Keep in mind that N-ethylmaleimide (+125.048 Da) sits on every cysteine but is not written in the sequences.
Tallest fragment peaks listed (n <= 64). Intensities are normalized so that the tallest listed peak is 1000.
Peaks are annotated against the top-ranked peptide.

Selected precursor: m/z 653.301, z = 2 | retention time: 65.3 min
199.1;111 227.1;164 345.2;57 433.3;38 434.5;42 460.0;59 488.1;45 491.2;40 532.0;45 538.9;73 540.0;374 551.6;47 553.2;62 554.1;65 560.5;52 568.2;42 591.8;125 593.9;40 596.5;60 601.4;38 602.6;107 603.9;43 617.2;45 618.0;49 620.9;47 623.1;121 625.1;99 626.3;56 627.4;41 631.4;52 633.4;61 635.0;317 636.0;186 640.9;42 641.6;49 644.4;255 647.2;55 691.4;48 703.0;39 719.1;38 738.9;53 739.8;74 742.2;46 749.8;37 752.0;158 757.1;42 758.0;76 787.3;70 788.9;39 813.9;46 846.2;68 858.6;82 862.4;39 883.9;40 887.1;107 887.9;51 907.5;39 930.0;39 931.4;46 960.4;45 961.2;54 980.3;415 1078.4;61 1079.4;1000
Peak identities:
* 460.0 = y3 +CGR
* 623.1 = y4 +Y
* 980.3 = y6 +CE
* 1079.4 = y7 +V
* 540.0 = y7²⁺
* 227.1 = b2 +II
* 554.1 = b4 +VC
* 846.2 = b6 +EY
* 199.1 = a2
* 644.4 = precursor-H2O²⁺
Possible identities:
1. IIVCEYCGR 0.99
Modifications: only the fixed ones | Theoretical neutral mass: 1304.5893 Da | Matched intensity: 43% | Cleavages seen: 5 of 8 | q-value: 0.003 | Neutral mass: 1304.587 Da

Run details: Protease for the digest: trypsin. The mass spectrometer used was Orbitrap Fusion Lumos, with CID as the fragmentation method. The fragment scans are low resolution (about ±0.5 m/z).